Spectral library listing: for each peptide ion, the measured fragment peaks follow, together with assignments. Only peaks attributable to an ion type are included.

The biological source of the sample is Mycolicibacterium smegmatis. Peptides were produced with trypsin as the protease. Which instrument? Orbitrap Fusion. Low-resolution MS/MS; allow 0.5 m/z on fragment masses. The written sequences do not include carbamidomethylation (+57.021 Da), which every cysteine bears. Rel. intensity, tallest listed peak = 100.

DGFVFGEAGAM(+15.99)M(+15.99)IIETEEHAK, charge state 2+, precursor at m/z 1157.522
120.19: 33 = Imm-F
147.06: 45 = y1
173.17: 31 = b2
200.16: 33 = y2-H2O
320.18: 100 = b3
355.16: 52 = y3
419.20: 45 = b4
484.18: 42 = y4
538.23: 28 = a5
595.26: 30 = a6 or y5-H2O
613.31: 27 = y5
714.30: 57 = y6
715.17: 29 = y6 iso1
843.47: 55 = y7
844.54: 28 = y7 iso1
956.60: 45 = y8
Certainty: confident